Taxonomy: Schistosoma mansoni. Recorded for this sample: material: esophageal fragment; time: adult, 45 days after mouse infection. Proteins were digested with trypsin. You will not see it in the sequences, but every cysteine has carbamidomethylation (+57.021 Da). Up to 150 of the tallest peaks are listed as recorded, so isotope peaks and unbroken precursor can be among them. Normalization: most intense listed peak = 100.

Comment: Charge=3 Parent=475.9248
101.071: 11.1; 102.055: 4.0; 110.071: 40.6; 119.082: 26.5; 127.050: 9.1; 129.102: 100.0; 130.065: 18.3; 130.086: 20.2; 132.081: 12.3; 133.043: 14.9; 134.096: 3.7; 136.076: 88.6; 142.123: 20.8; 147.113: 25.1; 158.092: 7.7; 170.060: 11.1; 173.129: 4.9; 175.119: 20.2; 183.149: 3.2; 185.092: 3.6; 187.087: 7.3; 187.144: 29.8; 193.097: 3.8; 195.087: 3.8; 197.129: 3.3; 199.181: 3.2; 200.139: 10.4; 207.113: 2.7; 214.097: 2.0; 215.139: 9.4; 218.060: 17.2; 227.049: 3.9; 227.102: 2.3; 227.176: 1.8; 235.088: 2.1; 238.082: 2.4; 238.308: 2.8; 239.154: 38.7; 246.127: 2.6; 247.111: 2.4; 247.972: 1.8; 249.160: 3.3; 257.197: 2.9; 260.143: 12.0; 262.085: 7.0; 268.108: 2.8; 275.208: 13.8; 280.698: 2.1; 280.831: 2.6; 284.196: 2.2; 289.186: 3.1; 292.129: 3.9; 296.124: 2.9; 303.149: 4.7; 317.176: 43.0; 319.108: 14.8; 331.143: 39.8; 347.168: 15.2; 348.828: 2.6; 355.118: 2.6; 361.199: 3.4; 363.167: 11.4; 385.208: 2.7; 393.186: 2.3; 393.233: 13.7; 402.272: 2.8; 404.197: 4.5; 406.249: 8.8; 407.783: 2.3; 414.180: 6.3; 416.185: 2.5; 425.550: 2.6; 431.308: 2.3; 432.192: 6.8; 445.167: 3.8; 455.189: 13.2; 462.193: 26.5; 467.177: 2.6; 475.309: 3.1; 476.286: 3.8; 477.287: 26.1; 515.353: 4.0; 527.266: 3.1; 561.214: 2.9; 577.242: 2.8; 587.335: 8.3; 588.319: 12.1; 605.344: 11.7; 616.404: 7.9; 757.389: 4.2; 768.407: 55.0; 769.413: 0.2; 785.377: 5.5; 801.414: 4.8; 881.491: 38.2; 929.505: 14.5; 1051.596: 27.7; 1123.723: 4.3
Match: ITCGLLYQAMKK (almost certain, 99%)
PTMs: only the fixed ones | Molecular formula: C63H108N16O17S2 | Theoretical neutral mass: 1424.7520 Da | Mass error: +0.4 ppm | Neutral mass: 1424.753 Da | Order taken from the database: I1-T2, Q8-A9
Fragment assignments:
101.071: Q immonium
129.102: y1-H2O+
130.086: y1-NH3+
133.043: C(cam) immonium
136.076: Y immonium
147.113: y1+
187.144: a2+
197.129: b2-H2O+
215.139: b2+
257.197: y2-H2O+
275.208: y2+
284.196: int GLL
319.108: int TCG
331.143: int CGL
363.167: int YQA
404.197: a4+
406.249: y3+
414.180: b4-H2O+
432.192: b4+
527.266: b5-H2O+
588.319: y5-NH3+
605.344: y5+
768.407: y6+
769.413: y6+ 13C
881.491: y7+
1051.596: y9+